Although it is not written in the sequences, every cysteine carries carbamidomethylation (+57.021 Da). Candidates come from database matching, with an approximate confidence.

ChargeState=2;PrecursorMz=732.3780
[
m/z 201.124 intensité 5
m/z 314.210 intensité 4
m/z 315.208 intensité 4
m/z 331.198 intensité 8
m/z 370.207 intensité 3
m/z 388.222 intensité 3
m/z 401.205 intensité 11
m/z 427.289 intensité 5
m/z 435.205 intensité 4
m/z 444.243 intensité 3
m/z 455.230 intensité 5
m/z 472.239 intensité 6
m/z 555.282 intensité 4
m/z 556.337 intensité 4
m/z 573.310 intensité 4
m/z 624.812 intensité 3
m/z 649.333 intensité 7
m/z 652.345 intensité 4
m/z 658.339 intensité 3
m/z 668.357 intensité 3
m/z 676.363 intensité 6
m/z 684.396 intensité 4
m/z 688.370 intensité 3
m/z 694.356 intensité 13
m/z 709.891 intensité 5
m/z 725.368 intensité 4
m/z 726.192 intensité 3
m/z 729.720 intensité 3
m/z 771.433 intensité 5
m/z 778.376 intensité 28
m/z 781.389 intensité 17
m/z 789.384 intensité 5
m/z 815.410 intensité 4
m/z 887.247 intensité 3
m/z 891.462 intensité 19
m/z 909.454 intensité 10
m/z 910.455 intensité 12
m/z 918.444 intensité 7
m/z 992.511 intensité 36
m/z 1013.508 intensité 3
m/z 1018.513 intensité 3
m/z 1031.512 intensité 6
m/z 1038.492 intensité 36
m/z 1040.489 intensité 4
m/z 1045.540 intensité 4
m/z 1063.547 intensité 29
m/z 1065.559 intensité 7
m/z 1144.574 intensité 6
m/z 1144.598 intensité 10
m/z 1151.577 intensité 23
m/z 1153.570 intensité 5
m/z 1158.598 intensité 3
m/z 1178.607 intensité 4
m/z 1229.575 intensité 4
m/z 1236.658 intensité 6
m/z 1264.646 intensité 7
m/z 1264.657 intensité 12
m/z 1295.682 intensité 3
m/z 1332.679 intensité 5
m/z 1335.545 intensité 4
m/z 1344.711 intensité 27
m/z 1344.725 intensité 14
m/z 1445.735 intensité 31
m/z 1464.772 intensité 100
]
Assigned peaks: y3+ at 435.21, y4+ at 649.33, y5+ at 778.38, y6+ at 891.46, y7+ at 992.51, y8+ at 1063.55, b4+ at 401.21, b5+ at 472.24, b8+ at 815.41, b10+ at 1158.60, y8-H2O+ at 1045.54, b6-H2O+ at 555.28, b7-H2O+ at 668.36, a5+ at 444.24
ID: ADTIATIEK[hydroxyisobutyryl]EMR [fairly confident]
Mods: hydroxyisobutyrylation on K9
Formula: C61H106N16O23S
Calculated monoisotopic mass: 1462.7337 Da
Explained intensity: 25%
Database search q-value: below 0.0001
Species: Mus musculus
Measured neutral mass: 1462.741 Da
Residues whose order the peaks leave open: A1-I4, M11-R12

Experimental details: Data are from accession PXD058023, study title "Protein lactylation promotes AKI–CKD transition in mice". The sample under study is from Mus musculus. Recorded for this sample: material: kidney. The peptides result from digestion with trypsin. Mass spectrometer: timsTOF Pro. Fragment peaks have been charge-reduced to 1+ wherever their charge could be determined.